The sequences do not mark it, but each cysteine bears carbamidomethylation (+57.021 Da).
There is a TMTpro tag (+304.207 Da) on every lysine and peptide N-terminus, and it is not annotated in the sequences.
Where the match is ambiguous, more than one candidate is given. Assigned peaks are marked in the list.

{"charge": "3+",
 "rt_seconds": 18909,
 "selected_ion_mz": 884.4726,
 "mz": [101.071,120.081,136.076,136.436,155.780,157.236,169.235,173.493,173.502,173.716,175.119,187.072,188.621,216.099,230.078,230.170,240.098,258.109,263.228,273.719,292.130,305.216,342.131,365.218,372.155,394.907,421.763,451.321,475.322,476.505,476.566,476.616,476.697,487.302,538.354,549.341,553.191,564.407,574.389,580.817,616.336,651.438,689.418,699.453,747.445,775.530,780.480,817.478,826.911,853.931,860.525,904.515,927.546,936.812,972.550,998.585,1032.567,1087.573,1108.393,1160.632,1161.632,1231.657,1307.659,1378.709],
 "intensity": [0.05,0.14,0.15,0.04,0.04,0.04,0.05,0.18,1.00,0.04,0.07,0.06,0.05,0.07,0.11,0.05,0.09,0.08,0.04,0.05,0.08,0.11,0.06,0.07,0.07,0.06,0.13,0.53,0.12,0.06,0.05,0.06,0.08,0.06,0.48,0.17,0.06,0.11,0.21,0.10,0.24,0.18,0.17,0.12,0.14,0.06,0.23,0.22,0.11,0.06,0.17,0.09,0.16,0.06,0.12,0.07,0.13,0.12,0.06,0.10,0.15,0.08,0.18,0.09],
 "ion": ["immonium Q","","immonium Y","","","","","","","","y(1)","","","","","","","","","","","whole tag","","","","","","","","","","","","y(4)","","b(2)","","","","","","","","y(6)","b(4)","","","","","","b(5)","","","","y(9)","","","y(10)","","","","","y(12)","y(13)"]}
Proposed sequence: MLPTIIADNAGYDSADLVAQLR, probable, 90%
Modified residues: only the fixed ones | Elemental formula: C110[13C]7H192N28[15N]2O37S | Precursor error: -0.0 ppm | Matched intensity: 19% | Species: Mus musculus | Order taken from the database: M1-L2, P3-T4, I6-N9, G11-Y12, S14-D16, L17-V18, A19-L21
Probable co-eluting peptide: GIVDQSQQAYQEAFEISK (3+, m/z 883.80): 451.321 -> y(1), 475.322 -> b(2), 538.354 -> y(2), 574.389 -> b(3), 651.438 -> y(3), 689.418 -> b(4), 780.480 -> y(4), 817.478 -> b(5), 927.546 -> y(5), 998.585 -> y(6), 1032.567 -> b(7), 1160.632 -> b(8), 1231.657 -> b(9)

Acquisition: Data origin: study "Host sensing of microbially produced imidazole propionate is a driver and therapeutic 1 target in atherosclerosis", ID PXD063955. Sample species: Mus musculus. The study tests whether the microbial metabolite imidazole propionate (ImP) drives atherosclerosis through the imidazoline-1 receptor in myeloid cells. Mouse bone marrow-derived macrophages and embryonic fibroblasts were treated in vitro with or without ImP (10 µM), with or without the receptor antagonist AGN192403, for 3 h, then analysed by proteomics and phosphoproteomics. Cells lysed in 2% SDS/TCEP buffer with protease and phosphatase inhibitors, boiled, clarified; protein digested and analysed by LC-MS/MS on an Orbitrap Fusion, likely isobaric-labelled multiplexes with peptide fractions. Protease used: trypsin. Data were collected with HCD fragmentation on Orbitrap Fusion.